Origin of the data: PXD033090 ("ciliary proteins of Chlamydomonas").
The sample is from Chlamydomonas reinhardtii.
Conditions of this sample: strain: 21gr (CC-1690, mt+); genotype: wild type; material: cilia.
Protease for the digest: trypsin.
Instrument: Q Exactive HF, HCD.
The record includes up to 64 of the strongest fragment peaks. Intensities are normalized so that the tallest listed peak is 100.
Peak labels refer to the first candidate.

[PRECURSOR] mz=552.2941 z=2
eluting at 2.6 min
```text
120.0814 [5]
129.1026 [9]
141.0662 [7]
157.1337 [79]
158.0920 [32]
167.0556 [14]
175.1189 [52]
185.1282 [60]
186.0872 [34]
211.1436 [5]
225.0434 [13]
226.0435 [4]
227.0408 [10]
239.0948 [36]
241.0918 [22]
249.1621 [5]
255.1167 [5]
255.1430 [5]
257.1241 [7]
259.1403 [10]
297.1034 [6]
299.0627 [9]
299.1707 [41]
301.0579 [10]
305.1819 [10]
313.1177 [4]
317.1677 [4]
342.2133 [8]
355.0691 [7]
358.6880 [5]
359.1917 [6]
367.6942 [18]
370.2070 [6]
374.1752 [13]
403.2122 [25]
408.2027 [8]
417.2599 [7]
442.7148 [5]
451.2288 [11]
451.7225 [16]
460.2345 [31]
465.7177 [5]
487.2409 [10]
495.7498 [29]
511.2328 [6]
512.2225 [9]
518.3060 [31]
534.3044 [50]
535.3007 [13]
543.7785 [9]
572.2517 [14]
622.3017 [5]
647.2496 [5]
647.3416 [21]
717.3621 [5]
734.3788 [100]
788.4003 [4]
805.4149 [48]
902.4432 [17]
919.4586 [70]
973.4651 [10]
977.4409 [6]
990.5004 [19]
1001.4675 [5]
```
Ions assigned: 175.1189 [y(1)], 417.2599 [y(3)], 518.3060 [y(4)], 647.3416 [y(5)], 734.3788 [y(6)], 367.6942 [y(6)^2+], 805.4149 [y(7)], 403.2122 [y(7)^2+], 919.4586 [y(8)], 460.2345 [y(8)^2+], 990.5004 [y(9)], 495.7498 [y(9)^2+], 185.1282 [b(2)], 299.1707 [b(3)], 370.2070 [b(4)], 158.0920 [y(1)-NH3], 717.3621 [y(6)-NH3], 358.6880 [y(6)-H2O^2+], 788.4003 [y(7)-NH3], 902.4432 [y(8)-NH3], 451.2288 [y(8)-H2O^2+], 451.7225 [y(8)-NH3^2+], 973.4651 [y(9)-NH3], 487.2409 [y(9)-NH3^2+], 157.1337 [a(2)], 342.2133 [a(4)], 543.7785 [precursor-NH3^2+], 186.0872 [internal-AN], 257.1241 [internal-ANA]
Candidate peptides:
1) LANASETNKR (prob. 0.99)
Modifications: none; Formula: C44H78N16O17; Precursor mass error: +0.5 ppm; Intensity explained: 70%; Backbone bonds with an ion: 8 of 9